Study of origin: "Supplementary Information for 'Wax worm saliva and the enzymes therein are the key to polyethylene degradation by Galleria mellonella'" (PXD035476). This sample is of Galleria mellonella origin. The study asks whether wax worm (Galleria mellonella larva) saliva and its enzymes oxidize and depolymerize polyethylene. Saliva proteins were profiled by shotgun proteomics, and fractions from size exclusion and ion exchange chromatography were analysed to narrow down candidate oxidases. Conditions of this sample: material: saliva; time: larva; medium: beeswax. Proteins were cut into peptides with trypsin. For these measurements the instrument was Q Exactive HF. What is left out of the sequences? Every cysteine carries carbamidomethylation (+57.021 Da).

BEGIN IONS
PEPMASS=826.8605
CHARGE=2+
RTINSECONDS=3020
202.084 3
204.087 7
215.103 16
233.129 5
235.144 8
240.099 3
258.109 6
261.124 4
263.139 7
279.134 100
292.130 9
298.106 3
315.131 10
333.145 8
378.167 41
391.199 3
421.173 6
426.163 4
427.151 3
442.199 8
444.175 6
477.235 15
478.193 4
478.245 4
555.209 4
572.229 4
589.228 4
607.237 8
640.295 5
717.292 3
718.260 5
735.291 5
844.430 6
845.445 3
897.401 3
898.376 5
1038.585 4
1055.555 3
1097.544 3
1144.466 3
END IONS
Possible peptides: {"DVYVYQEGEQYPY": 0.99}
Chemical formula: C77H101N15O26
Calculated mass: 1651.7042 Da
Precursor error: +1.3 ppm
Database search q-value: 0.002
Protein: Arylphorin (LOC113516268, Q24995)
Species: Galleria mellonella
Precursor neutral mass: 1651.706 Da
Interpreted peaks: b2+ = 215.103, VY-CO internal = 235.144, QE-H2O internal = 240.099, QE internal = 258.109, y2-H2O+ = 261.124, VY internal = 263.139, y2+ = 279.134, YQ internal = 292.130, QEG internal = 315.131, b3+ = 378.167, VYQ internal = 391.199, YQE internal = 421.173, y3+ = 442.199, QEGE internal = 444.175, b4+ = 477.235, YQEG internal = 478.193, b5+ = 640.295, b7+ = 897.401